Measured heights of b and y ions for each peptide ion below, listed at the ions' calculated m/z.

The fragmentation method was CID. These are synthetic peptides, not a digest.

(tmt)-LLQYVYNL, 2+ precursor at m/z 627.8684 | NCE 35
1123.635 [0.03][b7]  1009.592 [0.35][b6]  846.529 [1.00][b5]  799.398 [0.03][y6]
747.460 [0.20][b4]  671.340 [0.04][y5]  584.397 [0.19][b3]  508.277 [0.05][y4]
456.338 [0.04][b2]  409.208 [0.30][y3]  343.254 [0.02][b1]  246.145 [0.12][y2]

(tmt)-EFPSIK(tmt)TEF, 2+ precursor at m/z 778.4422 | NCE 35
1197.672 [0.40][y8]  1160.708 [0.01][b6]  1050.603 [1.00][y7]  953.551 [0.09][y6]
866.518 [0.06][y5]  803.450 [0.09][b5]  753.434 [0.19][y4]  695.903 [0.71][b8²⁺]
690.366 [0.09][b4]  631.381 [0.25][b7²⁺]  603.334 [0.04][b3]  599.339 [0.03][y8²⁺]
580.858 [0.31][b6²⁺]  525.805 [0.01][y7²⁺]  506.281 [0.46][b2]  477.279 [0.02][y6²⁺]
359.213 [0.48][b1]

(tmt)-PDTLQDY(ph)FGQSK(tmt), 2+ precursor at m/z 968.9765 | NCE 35
1610.730 [0.03][y11]  1561.677 [0.08][b11]  1495.703 [0.41][y10]  1474.645 [0.12][b10]
1394.656 [0.18][y9]  1346.587 [0.09][b9]  1289.565 [0.12][b8]  1281.571 [0.02][y8]
1153.513 [0.18][y7]  1142.497 [0.09][b7]  1038.486 [0.69][y6]  899.467 [1.00][b6]
805.869 [0.06][y11²⁺]  795.456 [0.20][y5]  784.440 [0.31][b5]  748.355 [0.02][y10²⁺]
697.831 [0.02][y9²⁺]  656.382 [0.28][b4]  648.388 [0.14][y4]  591.366 [0.07][y3]
543.298 [0.15][b3]  463.308 [0.16][y2]  442.250 [0.61][b2]  376.276 [0.26][y1]

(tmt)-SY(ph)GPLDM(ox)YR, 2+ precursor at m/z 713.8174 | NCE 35
1252.516 [0.06][b8]  1110.433 [0.03][y8]  1089.453 [0.08][b7]  942.417 [1.00][b6]
867.403 [0.05][y7]  827.390 [0.23][b5]  810.381 [0.04][y6]  617.253 [0.07][b3]
600.245 [0.09][y4]  560.232 [0.03][b2]  485.218 [0.44][y3]  338.182 [0.06][y2]
317.202 [0.03][b1]

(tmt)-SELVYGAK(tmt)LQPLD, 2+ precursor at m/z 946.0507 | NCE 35
1547.920 [0.04][b10]  1445.857 [0.01][y11]  1419.861 [0.03][b9]  1332.772 [0.02][y10]
1306.777 [0.03][b8]  1233.704 [0.07][y9]  1070.641 [0.06][y8]  1013.619 [0.02][y7]
879.532 [0.25][b12²⁺]  878.482 [0.03][b6]  822.990 [0.05][b11²⁺]  821.461 [0.07][b5]
774.464 [1.00][b10²⁺]  710.434 [0.16][b9²⁺]  658.397 [0.11][b4]  653.892 [0.14][b8²⁺]
559.329 [0.08][b3]  446.245 [0.06][b2]  344.182 [0.01][y3]

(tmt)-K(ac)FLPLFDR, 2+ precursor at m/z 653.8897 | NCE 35
1132.660 [1.00][b7]  1017.633 [0.18][b6]  907.504 [0.81][y7]  870.565 [0.46][b5]
760.435 [0.27][y6]  757.481 [0.04][b4]  660.428 [0.77][b3]  647.351 [0.36][y5]
550.298 [0.03][y4]  547.344 [0.78][b2]  437.214 [0.05][y3]  400.276 [0.63][b1]
379.244 [0.04][b4²⁺]  290.146 [0.04][y2]

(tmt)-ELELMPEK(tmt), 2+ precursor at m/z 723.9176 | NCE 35
1088.622 [0.20][y7]  1071.559 [0.12][b7]  975.538 [0.17][y6]  846.496 [0.35][y5]
845.464 [0.70][b5]  733.412 [0.27][y4]  714.424 [0.57][b4]  602.371 [1.00][y3]
601.339 [0.51][b3]  505.318 [0.03][y2]  472.297 [0.12][b2]  376.276 [0.22][y1]
359.213 [0.19][b1]

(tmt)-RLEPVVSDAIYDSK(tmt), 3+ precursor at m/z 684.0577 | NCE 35
1422.768 [0.01][y11]  1309.768 [0.06][b10]  1196.684 [0.11][b9]  1127.578 [0.04][y8]
1125.646 [0.03][b8]  1040.546 [0.02][y7]  1010.620 [0.01][b7]  925.519 [0.20][y6]
923.588 [0.04][b6]  854.482 [0.15][y5]  837.949 [0.08][b13²⁺]  824.519 [0.03][b5]
794.433 [0.35][b12²⁺]  741.398 [0.92][y4]  736.919 [0.32][b11²⁺]  663.361 [0.06][y10²⁺]
655.388 [1.00][b10²⁺]  628.398 [0.04][b3]  598.845 [0.82][b9²⁺]  578.335 [0.54][y3]
564.293 [0.44][y8²⁺]  563.327 [0.64][b8²⁺]  505.813 [0.06][b7²⁺]  499.355 [0.01][b2]
463.308 [0.58][y2]  462.297 [0.09][b6²⁺]  427.745 [0.01][y5²⁺]  412.763 [0.05][b5²⁺]
376.276 [0.11][y1]  371.203 [0.02][y4²⁺]  363.229 [0.01][b4²⁺]  314.703 [0.05][b3²⁺]

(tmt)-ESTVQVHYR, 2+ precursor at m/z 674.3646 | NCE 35
1173.610 [0.20][b8]  1010.547 [0.30][b7]  989.516 [0.70][y8]  902.484 [0.23][y7]
873.488 [1.00][b6]  801.437 [0.20][y6]  774.419 [0.71][b5]  702.368 [0.17][y5]
646.361 [0.27][b4]  587.309 [0.28][b8²⁺]  574.310 [0.28][y4]  547.292 [0.22][b3]
505.777 [0.62][b7²⁺]  495.262 [0.01][y8²⁺]  475.241 [0.23][y3]  446.245 [0.13][b2]
401.222 [0.01][y6²⁺]  359.213 [0.35][b1]  338.182 [0.12][y2]

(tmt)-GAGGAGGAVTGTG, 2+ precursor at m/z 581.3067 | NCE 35
985.526 [0.13][b11]  928.505 [0.34][b10]  827.457 [1.00][b9]  728.389 [0.24][b8]
657.352 [0.03][b7]  619.305 [0.05][y8]  600.330 [0.03][b6]  434.225 [0.11][y5]
415.250 [0.08][b3]  335.156 [0.26][y4]  234.108 [0.05][y3]

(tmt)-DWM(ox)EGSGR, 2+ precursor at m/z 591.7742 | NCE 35
838.351 [0.67][y7]  807.354 [0.67][b4]  376.194 [1.00][y4]  345.197 [1.00][b1]

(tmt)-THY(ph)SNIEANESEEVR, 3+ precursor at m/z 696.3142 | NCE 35
1225.545 [0.02][b8]  1175.554 [0.04][y10]  1154.508 [0.07][b7]  1062.470 [0.35][y9]
1025.465 [0.04][b6]  956.912 [0.10][b14²⁺]  933.427 [0.64][y8]  912.381 [0.11][b5]
907.378 [0.52][b13²⁺]  878.862 [0.02][y14²⁺]  862.390 [0.45][y7]  842.856 [0.10][b12²⁺]
810.333 [0.03][y13²⁺]  798.339 [0.04][b4]  778.335 [0.16][b11²⁺]  748.347 [0.22][y6]
734.819 [0.42][b10²⁺]  711.306 [0.03][b3]  688.818 [0.12][y12²⁺]  670.298 [0.69][b9²⁺]
645.302 [0.10][y11²⁺]  619.305 [0.48][y5]  613.276 [0.64][b8²⁺]  588.281 [0.10][y10²⁺]
577.758 [1.00][b7²⁺]  532.273 [0.13][y4]  531.739 [0.08][y9²⁺]  513.236 [0.71][b6²⁺]
468.277 [0.02][b2]  467.217 [0.03][y8²⁺]  456.694 [0.14][b5²⁺]  403.230 [0.09][y3]
399.673 [0.04][b4²⁺]  374.677 [0.03][y6²⁺]  356.157 [0.01][b3²⁺]  331.218 [0.11][b1]
310.156 [0.01][y5²⁺]  274.187 [0.32][y2]

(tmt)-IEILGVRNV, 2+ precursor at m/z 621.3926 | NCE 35
899.531 [0.51][y8]  854.555 [0.28][b6]  770.488 [0.41][y7]  755.486 [0.34][b5]
698.465 [0.37][b4]  657.404 [0.20][y6]  585.381 [0.29][b3]  562.853 [0.88][b8²⁺]
544.320 [0.22][y5]  505.832 [1.00][b7²⁺]  487.299 [0.03][y4]  472.297 [0.48][b2]
388.230 [0.05][y3]  343.254 [0.19][b1]  232.129 [0.02][y2]